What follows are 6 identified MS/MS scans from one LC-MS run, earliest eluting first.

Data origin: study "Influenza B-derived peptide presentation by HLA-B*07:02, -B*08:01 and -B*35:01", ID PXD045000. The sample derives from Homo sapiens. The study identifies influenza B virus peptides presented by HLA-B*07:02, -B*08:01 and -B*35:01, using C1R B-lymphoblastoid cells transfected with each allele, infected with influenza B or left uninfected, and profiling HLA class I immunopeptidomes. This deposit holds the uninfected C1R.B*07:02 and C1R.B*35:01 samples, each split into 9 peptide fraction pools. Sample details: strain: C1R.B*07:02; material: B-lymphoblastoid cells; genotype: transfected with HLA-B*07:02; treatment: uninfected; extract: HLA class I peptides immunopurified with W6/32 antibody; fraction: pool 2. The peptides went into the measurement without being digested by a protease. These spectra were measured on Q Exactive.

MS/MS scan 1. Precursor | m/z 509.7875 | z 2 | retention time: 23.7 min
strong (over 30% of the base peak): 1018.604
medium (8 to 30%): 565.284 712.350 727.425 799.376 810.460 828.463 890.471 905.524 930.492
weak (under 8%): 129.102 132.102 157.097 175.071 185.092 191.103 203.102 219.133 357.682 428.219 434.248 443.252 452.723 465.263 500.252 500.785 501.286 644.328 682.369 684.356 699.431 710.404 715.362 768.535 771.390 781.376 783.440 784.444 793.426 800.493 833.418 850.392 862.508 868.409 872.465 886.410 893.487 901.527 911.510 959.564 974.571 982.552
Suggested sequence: KPRTPFTTA, 99%
Fragment matches:
191.103  y2
465.263  b8^2+
500.785  prec-H2O^2+
699.431  a6
710.404  b6-NH3
727.425  b6
793.426  y7
810.460  b7-H2O
872.465  y8-H2O
890.471  y8
911.510  b8-H2O

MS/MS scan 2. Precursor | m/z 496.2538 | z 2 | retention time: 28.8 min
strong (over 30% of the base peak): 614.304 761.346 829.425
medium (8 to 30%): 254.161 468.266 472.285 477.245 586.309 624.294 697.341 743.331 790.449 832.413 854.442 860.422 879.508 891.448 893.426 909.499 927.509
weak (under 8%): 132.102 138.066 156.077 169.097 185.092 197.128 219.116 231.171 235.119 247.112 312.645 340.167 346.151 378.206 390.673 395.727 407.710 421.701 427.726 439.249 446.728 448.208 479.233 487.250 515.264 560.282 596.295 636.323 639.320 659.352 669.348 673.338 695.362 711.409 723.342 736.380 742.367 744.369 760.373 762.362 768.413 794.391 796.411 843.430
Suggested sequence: HPELHM(+15.99)VL, 99%
Fragment matches:
132.102  y1
219.116  internal M(+15.99)V-CO
231.171  y2
235.119  b2
247.112  internal M(+15.99)V
346.151  b3-H2O
378.206  y3
395.727  y7-CH4SO^2+
421.701  b7-H2O^2+
427.726  y7^2+
477.245  b4
487.250  prec-H2O^2+
515.264  y4
586.309  a5
596.295  b5-H2O
614.304  b5
697.341  b6-CH4SO
743.331  b6-H2O
761.346  b6
790.449  y7-CH4SO
796.411  b7-CH4SO
854.442  y7

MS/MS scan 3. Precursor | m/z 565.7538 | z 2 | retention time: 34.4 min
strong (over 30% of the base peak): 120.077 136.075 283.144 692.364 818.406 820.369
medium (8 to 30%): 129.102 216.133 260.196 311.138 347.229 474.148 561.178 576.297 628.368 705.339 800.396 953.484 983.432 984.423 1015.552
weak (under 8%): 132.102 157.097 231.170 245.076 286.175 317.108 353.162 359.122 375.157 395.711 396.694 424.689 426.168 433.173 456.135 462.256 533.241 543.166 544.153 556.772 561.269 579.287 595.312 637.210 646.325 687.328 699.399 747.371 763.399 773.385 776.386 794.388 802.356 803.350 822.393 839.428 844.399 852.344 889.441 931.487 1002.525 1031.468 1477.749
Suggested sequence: FYDENDSKL, 99%
Fragment matches:
132.102  y1
136.075  imm Y
216.133  internal SK
245.076  internal DE
260.196  y2
283.144  a2
311.138  b2
317.108  internal NDS
347.229  y3
359.122  internal DEN
426.168  b3
462.256  y4
474.148  internal DEND
576.297  y5
687.328  y6-H2O
705.339  y6
802.356  y7-H2O
803.350  y7-NH3
820.369  y7
983.432  y8

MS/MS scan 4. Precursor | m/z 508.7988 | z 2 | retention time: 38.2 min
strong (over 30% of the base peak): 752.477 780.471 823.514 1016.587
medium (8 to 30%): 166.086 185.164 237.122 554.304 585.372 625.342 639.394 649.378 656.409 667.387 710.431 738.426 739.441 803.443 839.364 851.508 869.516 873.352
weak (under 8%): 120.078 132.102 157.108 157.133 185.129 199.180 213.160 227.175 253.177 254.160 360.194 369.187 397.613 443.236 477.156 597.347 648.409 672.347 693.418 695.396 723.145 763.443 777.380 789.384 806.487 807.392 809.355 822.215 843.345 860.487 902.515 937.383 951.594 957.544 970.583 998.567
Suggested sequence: RPDGKLLAF, 99%
Fragment matches:
120.078  imm F
166.086  y1
237.122  y2
254.160  b2
369.187  b3
554.304  b5
639.394  a6
648.409  y6
649.378  b6-H2O
667.387  b6
752.477  a7
780.471  b7
823.514  a8
851.508  b8
860.487  y8
1016.587  prec

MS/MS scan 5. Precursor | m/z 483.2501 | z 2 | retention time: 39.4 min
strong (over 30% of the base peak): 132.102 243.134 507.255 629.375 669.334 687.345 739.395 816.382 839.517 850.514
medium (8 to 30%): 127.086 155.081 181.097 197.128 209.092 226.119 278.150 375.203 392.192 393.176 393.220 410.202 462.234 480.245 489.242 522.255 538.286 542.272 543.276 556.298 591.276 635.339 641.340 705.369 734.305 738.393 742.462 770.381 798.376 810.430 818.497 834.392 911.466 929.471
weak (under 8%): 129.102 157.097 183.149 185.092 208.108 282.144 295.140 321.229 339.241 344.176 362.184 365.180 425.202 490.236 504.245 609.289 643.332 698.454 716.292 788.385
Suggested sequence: QPSPPPTEL, 99%
Fragment matches:
132.102  y1
208.108  b2-H2O
209.092  b2-NH3
226.119  b2
243.134  y2-H2O
282.144  internal PSP
295.140  b3-H2O
392.192  b4-H2O
393.176  b4-NH3
410.202  b4
425.202  internal PPTE
489.242  b5-H2O
490.236  b5-NH3
507.255  b5
522.255  internal PPPTE
538.286  y5-H2O
556.298  y5
635.339  y6-H2O
687.345  b7-H2O
816.382  b8-H2O
834.392  b8

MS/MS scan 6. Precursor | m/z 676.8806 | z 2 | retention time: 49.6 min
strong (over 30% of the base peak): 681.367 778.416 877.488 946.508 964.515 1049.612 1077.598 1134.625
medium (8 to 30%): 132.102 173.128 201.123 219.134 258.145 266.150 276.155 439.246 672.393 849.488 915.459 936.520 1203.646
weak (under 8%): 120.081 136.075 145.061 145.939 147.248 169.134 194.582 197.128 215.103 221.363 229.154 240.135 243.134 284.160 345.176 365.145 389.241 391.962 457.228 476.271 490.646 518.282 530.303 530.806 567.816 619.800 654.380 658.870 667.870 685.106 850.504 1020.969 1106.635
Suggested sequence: RPLAGGEPVSLGSL, 99%
Fragment matches:
132.102  y1
145.061  internal GS
169.134  internal PV-CO
197.128  internal PV
201.123  y2-H2O
219.134  y2
258.145  y3-H2O
266.150  internal PVS-H2O
276.155  y3
284.160  internal PVS
345.176  internal SLGS
389.241  y4
439.246  b9^2+
476.271  y5
530.303  b11-H2O^2+
567.816  b12^2+
654.380  y7-H2O
667.870  prec-H2O^2+
672.393  y7
681.367  b7
778.416  b8
849.488  a9
877.488  b9
936.520  a10
946.508  b10-H2O
964.515  b10
1049.612  a11
1077.598  b11
1106.635  a12
1134.625  b12
1203.646  b13-H2O